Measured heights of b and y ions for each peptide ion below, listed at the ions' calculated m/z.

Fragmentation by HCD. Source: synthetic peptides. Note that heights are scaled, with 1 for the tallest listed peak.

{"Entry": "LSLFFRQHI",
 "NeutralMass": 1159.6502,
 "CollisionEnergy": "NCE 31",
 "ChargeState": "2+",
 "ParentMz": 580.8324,
 "mz_array": [524.290, 847.457, 700.389, 480.774, 201.123, 515.285, 1047.573, 960.541, 424.232, 553.320, 892.504, 269.161, 132.102, 314.207, 764.445, 1029.563],
 "intensity_array": [1.000, 0.680, 0.560, 0.500, 0.440, 0.350, 0.350, 0.340, 0.290, 0.230, 0.230, 0.190, 0.160, 0.110, 0.110, 0.110],
 "ion": ["y(8)(2+)", "y(6)", "y(5)", "y(7)(2+)", "b(2)", "b(8)(2+)", "y(8)", "y(7)", "y(6)(2+)", "y(4)", "b(7)", "y(2)", "y(1)", "b(3)", "b(6)", "b(8)"]}

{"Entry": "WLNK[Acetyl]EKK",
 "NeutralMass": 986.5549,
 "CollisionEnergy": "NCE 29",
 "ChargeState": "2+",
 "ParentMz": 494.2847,
 "mz_array": [688.399, 801.483, 147.113, 275.208, 300.171, 574.356, 401.245, 404.250, 713.362, 584.319, 841.457, 357.184],
 "intensity_array": [1.000, 0.540, 0.190, 0.150, 0.140, 0.110, 0.090, 0.070, 0.060, 0.030, 0.030, 0.010],
 "ion": ["y(5)", "y(6)", "y(1)", "y(2)", "b(2)", "y(4)", "y(6)(2+)", "y(3)", "b(5)", "b(4)", "b(6)", "b(5)(2+)"]}

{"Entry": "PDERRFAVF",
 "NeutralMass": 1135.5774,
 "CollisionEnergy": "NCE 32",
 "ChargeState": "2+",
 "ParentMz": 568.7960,
 "mz_array": [166.086, 486.257, 436.722, 327.670, 639.361, 265.155, 498.231, 401.204, 654.332, 872.437, 971.506],
 "intensity_array": [1.000, 0.907, 0.826, 0.512, 0.279, 0.256, 0.233, 0.174, 0.047, 0.047, 0.047],
 "ion": ["y(1)", "b(8)(2+)", "b(7)(2+)", "b(5)(2+)", "y(5)", "y(2)", "b(4)", "b(6)(2+)", "b(5)", "b(7)", "b(8)"]}

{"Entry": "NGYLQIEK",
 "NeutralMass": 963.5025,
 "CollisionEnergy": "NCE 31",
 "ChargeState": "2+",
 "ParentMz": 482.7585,
 "mz_array": [630.382, 517.298, 389.239, 335.135, 850.467, 172.072, 793.445, 147.113, 276.155, 315.695, 448.219],
 "intensity_array": [1.000, 0.410, 0.330, 0.310, 0.310, 0.300, 0.280, 0.250, 0.220, 0.050, 0.010],
 "ion": ["y(5)", "y(4)", "y(3)", "b(3)", "y(7)", "b(2)", "y(6)", "y(1)", "y(2)", "y(5)(2+)", "b(4)"]}

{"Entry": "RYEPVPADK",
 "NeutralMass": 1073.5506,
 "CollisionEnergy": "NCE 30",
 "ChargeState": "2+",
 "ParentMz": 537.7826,
 "mz_array": [645.336, 430.230, 928.452, 147.113, 262.140, 813.425, 449.214, 333.177, 546.267, 626.351, 464.730],
 "intensity_array": [1.000, 0.700, 0.500, 0.300, 0.300, 0.270, 0.170, 0.060, 0.060, 0.060, 0.030],
 "ion": ["b(5)", "y(4)", "b(8)", "y(1)", "y(2)", "b(7)", "b(3)", "y(3)", "b(4)", "y(6)", "b(8)(2+)"]}

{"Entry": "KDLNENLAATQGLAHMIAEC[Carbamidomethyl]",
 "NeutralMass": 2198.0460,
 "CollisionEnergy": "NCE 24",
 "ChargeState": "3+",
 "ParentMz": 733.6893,
 "mz_array": [179.048, 910.970, 1011.010, 946.488, 379.128, 854.428, 308.091, 788.908, 1001.454, 969.500, 827.426, 898.463, 449.735, 628.318, 485.254, 535.777, 831.349, 414.217, 492.212, 600.299, 615.784, 714.342, 760.312, 944.433, 1070.548, 1129.513, 1230.561],
 "intensity_array": [1.000, 0.780, 0.580, 0.520, 0.370, 0.230, 0.220, 0.080, 0.080, 0.060, 0.050, 0.050, 0.040, 0.040, 0.030, 0.030, 0.030, 0.020, 0.020, 0.020, 0.020, 0.020, 0.020, 0.020, 0.020, 0.020, 0.010],
 "ion": ["y(1)", "b(17)(2+)", "b(19)(2+)", "b(18)(2+)", "y(3)", "b(16)(2+)", "y(2)", "b(15)(2+)", "y(9)", "b(9)", "b(7)", "b(8)", "b(8)(2+)", "b(12)(2+)", "b(9)(2+)", "b(10)(2+)", "y(7)", "b(7)(2+)", "y(4)", "b(5)", "y(11)(2+)", "b(6)", "y(6)", "y(8)", "b(10)", "y(10)", "y(11)"]}

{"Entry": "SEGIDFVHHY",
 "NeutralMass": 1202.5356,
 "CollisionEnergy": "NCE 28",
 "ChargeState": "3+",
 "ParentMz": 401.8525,
 "mz_array": [817.363, 456.199, 319.140, 494.238, 217.082, 409.185, 702.336, 555.267, 351.672, 465.727, 182.081, 274.103, 558.759, 228.603, 278.137, 502.214, 987.468],
 "intensity_array": [1.000, 0.460, 0.450, 0.440, 0.360, 0.320, 0.310, 0.280, 0.110, 0.100, 0.080, 0.050, 0.040, 0.020, 0.020, 0.020, 0.020],
 "ion": ["y(6)", "y(3)", "y(2)", "y(8)(2+)", "b(2)", "y(6)(2+)", "y(5)", "y(4)", "y(5)(2+)", "y(7)(2+)", "y(1)", "b(3)", "y(9)(2+)", "y(3)(2+)", "y(4)(2+)", "b(5)", "y(8)"]}

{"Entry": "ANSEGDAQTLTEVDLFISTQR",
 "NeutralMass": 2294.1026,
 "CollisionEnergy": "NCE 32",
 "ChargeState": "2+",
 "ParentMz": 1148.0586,
 "mz_array": [1308.679, 491.257, 1522.811, 864.494, 1421.763, 979.521, 1207.632, 751.410, 1078.589, 604.341, 1650.870, 175.119, 1721.907, 404.225, 574.210, 186.087, 273.119, 303.178, 645.247, 773.306, 1893.955, 402.162],
 "intensity_array": [1.000, 0.880, 0.710, 0.640, 0.560, 0.520, 0.520, 0.510, 0.510, 0.410, 0.230, 0.200, 0.190, 0.140, 0.140, 0.120, 0.120, 0.090, 0.070, 0.070, 0.070, 0.060],
 "ion": ["y(11)", "y(4)", "y(13)", "y(7)", "y(12)", "y(8)", "y(10)", "y(6)", "y(9)", "y(5)", "y(14)", "y(1)", "y(15)", "y(3)", "b(6)", "b(2)", "b(3)", "y(2)", "b(7)", "b(8)", "y(17)", "b(4)"]}